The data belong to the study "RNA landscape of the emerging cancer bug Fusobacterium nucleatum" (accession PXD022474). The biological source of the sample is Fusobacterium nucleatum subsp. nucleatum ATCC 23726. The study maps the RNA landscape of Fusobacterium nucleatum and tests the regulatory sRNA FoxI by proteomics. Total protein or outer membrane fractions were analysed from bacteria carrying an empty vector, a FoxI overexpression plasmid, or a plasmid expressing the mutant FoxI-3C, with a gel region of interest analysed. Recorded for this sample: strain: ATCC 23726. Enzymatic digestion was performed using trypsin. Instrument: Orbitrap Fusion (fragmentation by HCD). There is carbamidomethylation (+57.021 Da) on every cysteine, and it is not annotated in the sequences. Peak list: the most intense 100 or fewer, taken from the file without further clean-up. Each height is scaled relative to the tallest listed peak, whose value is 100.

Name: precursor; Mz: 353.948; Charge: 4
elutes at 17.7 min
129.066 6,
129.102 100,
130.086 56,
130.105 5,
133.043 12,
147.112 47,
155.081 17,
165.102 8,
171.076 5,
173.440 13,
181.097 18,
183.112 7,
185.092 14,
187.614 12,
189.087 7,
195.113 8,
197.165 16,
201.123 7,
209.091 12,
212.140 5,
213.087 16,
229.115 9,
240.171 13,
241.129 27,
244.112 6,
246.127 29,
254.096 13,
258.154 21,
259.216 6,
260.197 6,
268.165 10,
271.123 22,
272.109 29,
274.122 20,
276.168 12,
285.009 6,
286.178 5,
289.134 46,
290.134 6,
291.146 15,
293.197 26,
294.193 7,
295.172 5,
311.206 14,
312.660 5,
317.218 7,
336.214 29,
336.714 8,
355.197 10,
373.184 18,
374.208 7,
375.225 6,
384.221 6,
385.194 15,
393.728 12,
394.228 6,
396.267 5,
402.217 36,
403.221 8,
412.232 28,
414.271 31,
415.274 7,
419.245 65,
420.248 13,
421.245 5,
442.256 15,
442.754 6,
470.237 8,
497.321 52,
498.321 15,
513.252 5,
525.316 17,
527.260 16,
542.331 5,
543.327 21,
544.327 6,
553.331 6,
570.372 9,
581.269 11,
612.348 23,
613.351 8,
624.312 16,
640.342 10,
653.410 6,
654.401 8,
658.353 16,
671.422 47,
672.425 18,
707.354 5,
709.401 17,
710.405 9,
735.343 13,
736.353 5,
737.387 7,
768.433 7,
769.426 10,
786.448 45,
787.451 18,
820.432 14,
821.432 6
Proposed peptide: KCLQPDTRPGIK
Confidence: 0.99
Mods: only the fixed ones | Explained intensity: 48% | Bonds covered: 10 of 11 | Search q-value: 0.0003 | Protein match: N-acetyl sugar amidotransferase (HMPREF0397_1941, D5RFF6) | Protein positions: 6-17 | Precursor neutral mass: 1411.763 Da | Residues the ladder does not order: K1-C2
Interpreted peaks: 129.102 y1-H2O, 130.086 y1-NH3, 147.112 y1, 671.422 y6, 289.134 b2, 786.448 y7, 402.217 b3, 414.271 y4, 272.109 b2-NH3, 336.214 y6 2+, 412.232 internal TRPG, 271.123 b2-H2O, 787.451 y7 isotope, 672.425 y6 isotope, 373.184 internal DTR, 624.312 internal PDTRPG, 385.194 b10 3+, 442.256 y8 2+, 133.043 Imm-C(cam), 393.728 y7 2+, 769.426 y7-NH3, 268.165 internal PGI, 570.372 y5, 470.237 internal PDTR, 403.221 b3 isotope, 336.714 y6 2+ isotope, 317.218 y3, 768.433 y7-H2O, 415.274 y4 isotope, 260.197 y2, 290.134 b2 isotope, 394.228 y7 2+ isotope, 442.754 y8 2+ isotope, 653.410 y6-H2O, 130.105 y1-H2O isotope, 295.172 y8 3+, 513.252 b4-NH3